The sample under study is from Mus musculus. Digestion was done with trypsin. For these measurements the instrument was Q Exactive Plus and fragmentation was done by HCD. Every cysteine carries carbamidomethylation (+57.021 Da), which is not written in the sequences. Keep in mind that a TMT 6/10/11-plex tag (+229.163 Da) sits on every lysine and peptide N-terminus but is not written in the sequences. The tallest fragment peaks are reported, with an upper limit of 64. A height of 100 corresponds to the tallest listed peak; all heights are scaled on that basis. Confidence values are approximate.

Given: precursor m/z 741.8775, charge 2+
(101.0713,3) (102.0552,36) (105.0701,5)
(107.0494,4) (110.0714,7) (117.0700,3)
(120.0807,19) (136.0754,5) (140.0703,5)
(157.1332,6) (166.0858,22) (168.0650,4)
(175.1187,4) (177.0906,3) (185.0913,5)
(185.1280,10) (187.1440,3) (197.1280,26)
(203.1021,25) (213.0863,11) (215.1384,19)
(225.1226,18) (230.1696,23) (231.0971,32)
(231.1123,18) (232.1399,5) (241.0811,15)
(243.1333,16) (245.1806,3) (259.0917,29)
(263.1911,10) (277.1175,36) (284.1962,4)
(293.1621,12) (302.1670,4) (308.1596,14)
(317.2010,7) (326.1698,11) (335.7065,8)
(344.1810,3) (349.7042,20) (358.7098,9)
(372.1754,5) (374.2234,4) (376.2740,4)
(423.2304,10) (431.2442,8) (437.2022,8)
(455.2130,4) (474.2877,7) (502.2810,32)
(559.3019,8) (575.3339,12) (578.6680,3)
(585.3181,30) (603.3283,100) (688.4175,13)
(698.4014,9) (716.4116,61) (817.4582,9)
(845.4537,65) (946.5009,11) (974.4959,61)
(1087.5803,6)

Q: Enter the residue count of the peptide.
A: It has 12 residues.

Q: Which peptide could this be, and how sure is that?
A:
* SGGATIEELTEF - 0.99

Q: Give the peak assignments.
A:
- b5+, 603.3283
- b7+, 845.4537
- b6+, 716.4116
- b8+, 974.4959
- imm E, 102.0552
- y2-H2O+, 277.1175
- internal TE, 231.0971
- b4+, 502.2810
- b5-H2O+, 585.3181
- internal EE, 259.0917
- internal TI-H2O, 197.1280
- internal TE-CO, 203.1021
- tag ion, 230.1696
- y1+, 166.0858
- internal TI, 215.1384
- imm F, 120.0807
- internal IE-H2O, 225.1226
- internal IE, 243.1333
- internal EE-H2O, 241.0811
- a6+, 688.4175
- a5+, 575.3339
- a8+, 946.5009
- internal TE-H2O, 213.0863
- internal TIE-H2O, 326.1698
- a7+, 817.4582
- b6-H2O+, 698.4014
- b3+, 431.2442
- a4+, 474.2877
- b1+, 317.2010
- b9+, 1087.5803
- internal IEE, 372.1754
- b2+, 374.2234
- internal TIE, 344.1810
- internal TI-CO, 187.1440

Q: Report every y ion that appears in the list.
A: y1.

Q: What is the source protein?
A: Isoform 2 of Protein SON (Son, Q9QX47-2), residues 2115 to 2126 (other genes whose proteins hold it: 1).

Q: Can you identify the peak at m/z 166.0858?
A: m/z 166.0858 corresponds to y1+, i.e. the last residue (F), charge 1+.

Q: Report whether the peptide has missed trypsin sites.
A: Missed sites: 0.